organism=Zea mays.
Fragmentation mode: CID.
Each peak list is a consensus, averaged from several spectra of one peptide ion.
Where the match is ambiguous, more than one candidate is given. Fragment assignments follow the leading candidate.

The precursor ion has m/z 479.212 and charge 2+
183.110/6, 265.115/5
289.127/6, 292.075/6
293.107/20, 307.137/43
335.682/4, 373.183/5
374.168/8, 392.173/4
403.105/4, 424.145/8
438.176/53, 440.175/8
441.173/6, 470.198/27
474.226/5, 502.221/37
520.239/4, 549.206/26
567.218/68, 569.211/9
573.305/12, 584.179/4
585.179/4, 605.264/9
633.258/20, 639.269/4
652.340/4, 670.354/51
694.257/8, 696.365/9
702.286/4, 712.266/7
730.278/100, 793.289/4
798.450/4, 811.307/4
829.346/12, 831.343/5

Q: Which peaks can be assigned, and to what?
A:
  307.137 y(2) +C[+57.0215]K
  438.176 y(3) +M
  567.218 y(4) +E
  730.278 y(5) +Y
  829.346 y(6) +V
  520.239 b(4)
  811.307 b(6) +MC[+57.0215]
  289.127 y(2)-H2O
  549.206 y(4)-H2O
  712.266 y(5)-H2O
  373.183 b(3)-H2O
  374.168 b(3)-NH3
  502.221 b(4)-H2O
  633.258 b(5)-H2O
  793.289 b(6)-H2O
  470.198 parent-H2O^2+
  265.115 internal YE-CO
  292.075 internal MC[+57.0215]
  293.107 internal YE
  392.173 internal VYE
  424.145 internal YEM
  584.179 internal YEMC[+57.0215]

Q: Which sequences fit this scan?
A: QVYEMC[+57.0215]K
Assignment confidence: very high

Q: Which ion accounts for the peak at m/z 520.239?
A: m/z 520.239, ion b(4), the first 4 residues (QVYE), charge 1+.

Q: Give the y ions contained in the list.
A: y2, y3, y4, y5 and y6.

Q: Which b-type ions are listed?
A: b4 and b6.

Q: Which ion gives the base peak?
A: Ion: y(5). m/z: 730.278. Corresponds to the last 5 residues (YEMCK), charge 1+.